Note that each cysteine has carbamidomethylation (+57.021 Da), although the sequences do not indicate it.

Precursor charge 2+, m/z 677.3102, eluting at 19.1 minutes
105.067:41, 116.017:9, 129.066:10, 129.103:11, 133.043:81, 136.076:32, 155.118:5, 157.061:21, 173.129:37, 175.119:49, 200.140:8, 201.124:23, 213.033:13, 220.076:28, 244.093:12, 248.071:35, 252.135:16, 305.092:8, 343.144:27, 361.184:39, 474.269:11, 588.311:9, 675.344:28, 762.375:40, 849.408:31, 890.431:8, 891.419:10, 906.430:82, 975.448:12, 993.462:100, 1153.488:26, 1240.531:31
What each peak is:
y1 175.119
y7 849.408
y8 906.430
y9 993.462
y10 1153.488
y11 1240.531
b2 201.124
y9-H2O 975.448
b3-H2O 343.144
a2 173.129
int(SC-CO) 220.076
int(SC) 248.071
int(CSG) 305.092
C(cam) immonium 133.043
Leading candidate: ISCSGTQ[Deamidated]M[Oxidation]PTVR, 75% / ISCSGTQ[Deamidated]MP[Oxidation]TVR, 20%
The site of the modification is ambiguous.
Protein: Collagen alpha-3(VI) chain (COL6A3, A0A5F5PTP6)
Protein positions: 1981-1992
Protein's organism: Equus caballus

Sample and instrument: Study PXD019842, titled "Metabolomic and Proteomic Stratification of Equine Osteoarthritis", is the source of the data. The biological source of the sample is Equus caballus. enzyme=trypsin. The mass spectrometer used for acquisition was Q Exactive.